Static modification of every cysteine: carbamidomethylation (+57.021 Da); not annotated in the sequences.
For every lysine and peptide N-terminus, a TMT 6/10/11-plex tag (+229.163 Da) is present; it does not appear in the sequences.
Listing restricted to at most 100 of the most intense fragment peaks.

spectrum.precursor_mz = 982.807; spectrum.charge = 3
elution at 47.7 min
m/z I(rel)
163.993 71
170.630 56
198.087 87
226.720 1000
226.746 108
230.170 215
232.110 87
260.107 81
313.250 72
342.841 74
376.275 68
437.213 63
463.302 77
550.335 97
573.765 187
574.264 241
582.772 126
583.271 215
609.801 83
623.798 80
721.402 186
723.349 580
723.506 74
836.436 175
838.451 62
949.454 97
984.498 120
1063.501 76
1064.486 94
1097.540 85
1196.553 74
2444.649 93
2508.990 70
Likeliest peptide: GSFSDPENTVVCVLDNFDGNSSK
Match confidence: 0.90
Also possible: -
Mods: only the fixed ones
Calculated monoisotopic mass: 2945.4119 Da
Explained intensity: 34%
Bonds covered: 9 of 22
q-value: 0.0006
Fragment annotation:
| m/z | ion |
|---|---|
| 230.170 | intact tag |
| 376.275 | y1 |
| 463.302 | y2 |
| 550.335 | y3 |
| 721.402 | y5 |
| 723.349 | b5 |
| 836.436 | y6 |
| 949.454 | b7 |
| 1063.501 | b8 |
| 1097.540 | y8 |

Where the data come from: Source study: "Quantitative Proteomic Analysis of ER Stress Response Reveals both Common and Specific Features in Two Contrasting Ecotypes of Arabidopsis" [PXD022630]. Derived from Arabidopsis thaliana. Experimental condition: material: whole seedlings. Cleavage enzyme: trypsin. The peptide ions were fragmented by HCD; the mass spectrometer was Q Exactive.